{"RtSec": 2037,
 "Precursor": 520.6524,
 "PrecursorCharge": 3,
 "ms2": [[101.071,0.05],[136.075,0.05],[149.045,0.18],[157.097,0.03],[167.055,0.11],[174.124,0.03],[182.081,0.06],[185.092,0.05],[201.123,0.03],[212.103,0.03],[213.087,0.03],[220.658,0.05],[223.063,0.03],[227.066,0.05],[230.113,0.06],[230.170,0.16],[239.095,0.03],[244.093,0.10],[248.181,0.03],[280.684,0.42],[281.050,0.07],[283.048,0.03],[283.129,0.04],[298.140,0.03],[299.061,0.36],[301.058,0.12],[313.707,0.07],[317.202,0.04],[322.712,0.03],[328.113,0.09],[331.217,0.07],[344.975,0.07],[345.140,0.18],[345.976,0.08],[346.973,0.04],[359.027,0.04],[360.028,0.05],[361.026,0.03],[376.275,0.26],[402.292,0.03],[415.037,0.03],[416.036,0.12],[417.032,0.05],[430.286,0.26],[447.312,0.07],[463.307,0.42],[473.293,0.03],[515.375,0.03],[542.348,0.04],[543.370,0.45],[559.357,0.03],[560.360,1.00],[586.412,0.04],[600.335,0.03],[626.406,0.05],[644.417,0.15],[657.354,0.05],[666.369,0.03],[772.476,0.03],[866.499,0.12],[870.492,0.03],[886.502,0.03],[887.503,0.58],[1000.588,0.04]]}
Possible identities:
#1 (tmt)-TVITQDLPSK(tmt)	very strong, 99%
Calculated mass: 1558.9336 Da; Error: +1.1 ppm; Explained intensity: 64%; Measured neutral mass: 1558.935 Da; Specificity: one end was not made by the enzyme; Residues whose order the peaks leave open: none
Fragment assignments: {"101.071": "imm Q", "157.097": "int(PS-CO)", "185.092": "int(PS)", "212.103": "int(TQ-H2O)", "230.113": "int(TQ)", "230.170": "tag ion", "244.093": "int(QD)", "280.684": "y3++", "331.217": "b1", "345.140": "int(TQD)", "376.275": "y1", "402.292": "a2", "430.286": "b2", "463.307": "y2", "515.375": "a3", "542.348": "y3-H2O", "543.370": "b3", "560.360": "y3", "626.406": "b4-H2O", "644.417": "b4", "772.476": "b5", "887.503": "b6", "1000.588": "b7"}

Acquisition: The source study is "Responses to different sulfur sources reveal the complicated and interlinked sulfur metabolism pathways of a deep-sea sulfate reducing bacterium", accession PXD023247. Source organism: Oceanidesulfovibrio marinus. Experimental condition: run type: fraction series; strain: CS1; material: cells. The protease used was trypsin. The fragmentation method was HCD, and the measurements were made on Q Exactive Plus.